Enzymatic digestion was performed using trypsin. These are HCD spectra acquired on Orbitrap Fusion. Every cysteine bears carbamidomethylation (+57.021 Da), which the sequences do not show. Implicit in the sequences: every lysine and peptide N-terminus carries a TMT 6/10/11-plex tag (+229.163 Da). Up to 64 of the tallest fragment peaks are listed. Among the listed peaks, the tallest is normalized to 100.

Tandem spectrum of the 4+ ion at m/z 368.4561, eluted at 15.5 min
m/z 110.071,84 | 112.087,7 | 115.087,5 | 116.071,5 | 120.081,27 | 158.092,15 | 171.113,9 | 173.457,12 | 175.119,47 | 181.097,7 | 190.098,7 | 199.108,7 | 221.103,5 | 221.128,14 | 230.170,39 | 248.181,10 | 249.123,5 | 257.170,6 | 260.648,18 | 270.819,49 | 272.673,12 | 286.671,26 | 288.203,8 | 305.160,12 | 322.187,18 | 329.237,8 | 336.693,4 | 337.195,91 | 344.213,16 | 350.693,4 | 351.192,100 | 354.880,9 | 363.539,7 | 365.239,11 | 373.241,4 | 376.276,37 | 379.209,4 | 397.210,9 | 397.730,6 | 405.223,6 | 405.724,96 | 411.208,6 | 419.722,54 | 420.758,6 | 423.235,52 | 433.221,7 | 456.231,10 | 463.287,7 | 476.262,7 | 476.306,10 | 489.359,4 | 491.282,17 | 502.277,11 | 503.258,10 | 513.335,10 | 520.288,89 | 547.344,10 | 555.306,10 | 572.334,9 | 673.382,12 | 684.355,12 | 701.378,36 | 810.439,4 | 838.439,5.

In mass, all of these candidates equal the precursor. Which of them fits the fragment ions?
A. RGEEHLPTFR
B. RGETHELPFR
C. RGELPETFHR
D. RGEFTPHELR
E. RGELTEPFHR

A fits best. Matches (b and y ions) = 12 for A, 9 for B, 3 for C, 4 for D and 3 for E.

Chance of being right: 99%
Ion assignments: 110.07: Imm-H, 112.09: Imm-R-NH3, 120.08: Imm-F, 158.09: y1-NH3, 171.11: int(PT-CO), 175.12: y1, 181.10: int(PT-H2O), 199.11: int(PT), 221.13: int(TF-CO), 230.17: tag ion, 249.12: int(TF), 260.65: y4++, 286.67: b3++, 305.16: y2-NH3, 322.19: y2, 351.19: b4++, 405.22: y3-H2O, 411.21: b5-NH3++, 419.72: b5++, 423.24: y3, 476.26: b6++, 502.28: y4-H2O, 503.26: y4-NH3, 520.29: y4, 555.31: b3-NH3, 572.33: b3, 673.38: a4, 684.36: b4-NH3, 701.38: b4, 810.44: a5, 838.44: b5